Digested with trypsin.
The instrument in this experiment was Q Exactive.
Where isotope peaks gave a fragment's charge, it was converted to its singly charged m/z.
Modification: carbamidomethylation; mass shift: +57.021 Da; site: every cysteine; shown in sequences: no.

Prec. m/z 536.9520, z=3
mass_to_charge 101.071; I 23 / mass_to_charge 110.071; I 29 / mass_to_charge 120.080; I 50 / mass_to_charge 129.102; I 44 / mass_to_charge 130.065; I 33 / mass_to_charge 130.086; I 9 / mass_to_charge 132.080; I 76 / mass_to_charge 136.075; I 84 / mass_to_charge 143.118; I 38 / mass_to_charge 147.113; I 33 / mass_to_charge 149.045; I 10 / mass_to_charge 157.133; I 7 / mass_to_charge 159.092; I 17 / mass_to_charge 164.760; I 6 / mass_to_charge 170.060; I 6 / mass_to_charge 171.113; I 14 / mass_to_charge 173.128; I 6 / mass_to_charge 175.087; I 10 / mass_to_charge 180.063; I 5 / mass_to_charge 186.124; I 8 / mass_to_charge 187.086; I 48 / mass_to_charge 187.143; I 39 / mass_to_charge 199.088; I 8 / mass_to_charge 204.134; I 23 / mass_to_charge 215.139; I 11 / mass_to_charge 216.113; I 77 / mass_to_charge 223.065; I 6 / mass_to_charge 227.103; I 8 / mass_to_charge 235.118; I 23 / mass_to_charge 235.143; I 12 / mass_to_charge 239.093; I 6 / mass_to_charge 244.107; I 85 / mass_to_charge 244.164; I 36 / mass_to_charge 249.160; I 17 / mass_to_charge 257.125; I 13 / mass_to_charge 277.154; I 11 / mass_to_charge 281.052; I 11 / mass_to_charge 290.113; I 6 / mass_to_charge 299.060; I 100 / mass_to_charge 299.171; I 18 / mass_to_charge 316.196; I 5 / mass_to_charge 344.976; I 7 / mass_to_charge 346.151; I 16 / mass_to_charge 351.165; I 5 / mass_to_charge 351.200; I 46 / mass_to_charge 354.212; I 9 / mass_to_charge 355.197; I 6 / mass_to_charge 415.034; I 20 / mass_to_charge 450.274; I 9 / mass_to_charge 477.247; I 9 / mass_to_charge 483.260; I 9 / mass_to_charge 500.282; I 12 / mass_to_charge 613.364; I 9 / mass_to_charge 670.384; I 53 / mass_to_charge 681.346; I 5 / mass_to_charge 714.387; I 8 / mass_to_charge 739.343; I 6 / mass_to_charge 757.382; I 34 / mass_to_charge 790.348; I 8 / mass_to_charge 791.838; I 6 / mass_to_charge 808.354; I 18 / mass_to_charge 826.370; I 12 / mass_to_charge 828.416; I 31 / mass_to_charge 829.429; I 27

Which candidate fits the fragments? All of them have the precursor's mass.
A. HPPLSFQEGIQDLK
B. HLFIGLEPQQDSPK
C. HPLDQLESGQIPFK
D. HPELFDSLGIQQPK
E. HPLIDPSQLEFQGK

Option D. How many b and y ions does each candidate match? 2 for A, 2 for B, 2 for C, 9 for D and 3 for E.

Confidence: 99%
Peak annotations: 101.071 -> immonium Q, 110.071 -> immonium H, 120.080 -> immonium F, 129.102 -> y1-H2O, 130.086 -> y1-NH3, 147.113 -> y1, 235.118 -> b2, 244.164 -> y2, 299.171 -> internal-GIQ, 346.151 -> b3-H2O, 354.212 -> y3-H2O, 355.197 -> y3-NH3, 477.247 -> b4, 483.260 -> y4-NH3, 500.282 -> y4, 613.364 -> y5, 670.384 -> y6, 739.343 -> b6, 808.354 -> b7-H2O, 826.370 -> b7